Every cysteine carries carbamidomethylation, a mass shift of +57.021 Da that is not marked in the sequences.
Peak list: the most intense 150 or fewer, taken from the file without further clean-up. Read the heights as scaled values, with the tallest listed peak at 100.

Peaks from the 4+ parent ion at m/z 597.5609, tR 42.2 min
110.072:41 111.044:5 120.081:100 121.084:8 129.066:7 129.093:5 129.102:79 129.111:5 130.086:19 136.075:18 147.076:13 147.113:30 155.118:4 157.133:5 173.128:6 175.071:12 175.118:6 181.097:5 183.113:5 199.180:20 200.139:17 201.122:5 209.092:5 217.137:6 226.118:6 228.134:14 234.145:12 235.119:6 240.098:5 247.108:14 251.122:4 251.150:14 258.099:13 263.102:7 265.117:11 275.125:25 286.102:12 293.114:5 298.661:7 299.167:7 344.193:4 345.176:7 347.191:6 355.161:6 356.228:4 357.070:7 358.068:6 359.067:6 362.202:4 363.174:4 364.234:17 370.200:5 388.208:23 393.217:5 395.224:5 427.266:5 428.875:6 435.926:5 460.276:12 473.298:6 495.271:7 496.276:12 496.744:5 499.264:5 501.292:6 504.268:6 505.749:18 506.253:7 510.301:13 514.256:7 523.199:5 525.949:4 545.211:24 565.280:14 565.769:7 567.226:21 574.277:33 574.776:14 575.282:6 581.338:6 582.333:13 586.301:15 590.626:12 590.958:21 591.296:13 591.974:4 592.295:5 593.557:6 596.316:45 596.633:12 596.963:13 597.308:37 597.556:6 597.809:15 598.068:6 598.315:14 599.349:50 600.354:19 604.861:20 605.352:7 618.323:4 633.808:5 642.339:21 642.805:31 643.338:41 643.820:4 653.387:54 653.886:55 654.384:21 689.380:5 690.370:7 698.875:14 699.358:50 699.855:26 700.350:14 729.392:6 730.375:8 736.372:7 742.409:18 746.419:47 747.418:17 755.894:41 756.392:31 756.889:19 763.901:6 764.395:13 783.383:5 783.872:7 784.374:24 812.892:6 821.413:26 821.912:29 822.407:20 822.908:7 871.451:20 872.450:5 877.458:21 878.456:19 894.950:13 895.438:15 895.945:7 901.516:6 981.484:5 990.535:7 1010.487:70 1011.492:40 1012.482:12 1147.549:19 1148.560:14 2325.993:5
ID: KNLATAFMIIHHPESTPHQSK (confident)
Mods: none
Molecular formula: C106H167N31O30S
Monoisotopic mass: 2386.2216 Da
Intensity explained: 56%
Protein's organism: Homo sapiens
Precursor neutral mass: 2386.214 Da
Residues the ladder does not order: K1-L3, T5-A6, P13-T16
Fragment matches: 147.113 -> y1 | 234.145 -> y2 | 362.202 -> y3 | 499.264 -> y4 | 298.661 -> y5²⁺ | 1010.487 -> y9 | 505.749 -> y9²⁺ | 1147.549 -> y10 | 574.277 -> y10²⁺ | 642.805 -> y11²⁺ | 428.875 -> y11³⁺ | 699.358 -> y12²⁺ | 755.894 -> y13²⁺ | 504.268 -> y13³⁺ | 821.413 -> y14²⁺ | 894.950 -> y15²⁺ | 356.228 -> b3 | 427.266 -> b4 | 599.349 -> b6 | 746.419 -> b7 | 877.458 -> b8 | 990.535 -> b9 | 689.380 -> b12²⁺ | 129.102 -> y1-H2O | 130.086 -> y1-NH3 | 344.193 -> y3-H2O | 345.176 -> y3-NH3 | 895.438 -> y8-H2O | 496.744 -> y9-H2O²⁺ | 565.280 -> y10-H2O²⁺ | 565.769 -> y10-NH3²⁺ | 633.808 -> y11-H2O²⁺ | 812.892 -> y14-NH3²⁺ | 226.118 -> b2-NH3 | 510.301 -> b5-H2O | 581.338 -> b6-H2O | 582.333 -> b6-NH3 | 729.392 -> b7-NH3 | 200.139 -> int(NL-CO) | 228.134 -> int(NL) | 235.119 -> int(HP) | 251.150 -> int(IH) | 275.125 -> int(HH) | 364.234 -> int(IIH) | 388.208 -> int(IHH) | 495.271 -> int(MIIH) | 501.292 -> int(IIHH) | 110.072 -> imm(H) | 120.081 -> imm(F) | 121.084 -> imm(F) M+1 | 506.253 -> y9²⁺ M+1 | 574.776 -> y10²⁺ M+1 | 575.282 -> y10²⁺ M+2 | 600.354 -> b6 M+1 | 699.855 -> y12²⁺ M+1 | 747.418 -> b7 M+1 | 756.392 -> y13²⁺ M+1 | 756.889 -> y13²⁺ M+2 | 821.912 -> y14²⁺ M+1 | 822.407 -> y14²⁺ M+2 | 822.908 -> y14²⁺ M+3 | 878.456 -> b8 M+1 | 1011.492 -> y9 M+1 | 1148.560 -> y10 M+1

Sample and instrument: Organism of origin: Homo sapiens. The spectra were recorded with HCD fragmentation.